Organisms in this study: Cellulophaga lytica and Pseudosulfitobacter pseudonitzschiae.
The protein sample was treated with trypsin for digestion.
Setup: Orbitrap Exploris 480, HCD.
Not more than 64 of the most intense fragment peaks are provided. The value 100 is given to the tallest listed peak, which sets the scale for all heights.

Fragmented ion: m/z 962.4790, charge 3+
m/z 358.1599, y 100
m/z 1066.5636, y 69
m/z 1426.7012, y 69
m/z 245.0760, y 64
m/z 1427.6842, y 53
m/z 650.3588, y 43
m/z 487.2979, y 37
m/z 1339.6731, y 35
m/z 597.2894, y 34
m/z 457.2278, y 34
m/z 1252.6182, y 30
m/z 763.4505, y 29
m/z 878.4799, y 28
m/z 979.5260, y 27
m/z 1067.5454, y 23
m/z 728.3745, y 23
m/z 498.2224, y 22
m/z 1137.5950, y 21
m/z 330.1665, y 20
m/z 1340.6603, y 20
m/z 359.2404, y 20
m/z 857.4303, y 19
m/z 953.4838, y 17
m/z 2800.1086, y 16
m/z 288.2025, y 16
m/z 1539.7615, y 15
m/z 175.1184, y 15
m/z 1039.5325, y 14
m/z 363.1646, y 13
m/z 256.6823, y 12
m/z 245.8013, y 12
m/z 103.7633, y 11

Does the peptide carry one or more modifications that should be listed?
Modifications to report: none.

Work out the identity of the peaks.
175.1184 → y1
288.2025 → y2
359.2404 → y3
487.2979 → y5
650.3588 → y6
763.4505 → y7
878.4799 → y8
979.5260 → y9
1066.5636 → y10
1137.5950 → y11
1252.6182 → y12
1339.6731 → y13
1426.7012 → y14
1539.7615 → y15
245.0760 → b2
358.1599 → b3
457.2278 → b4
728.3745 → b7
857.4303 → b8
597.2894 → b6-H2O
1039.5325 → b10-H2O
330.1665 → a3
363.1646 → int(YGAA)

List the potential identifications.
DELVSAIESITSTISSDASTDLYGAAIR
Estimated probability: 99%

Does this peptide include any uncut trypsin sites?
No missed cleavages.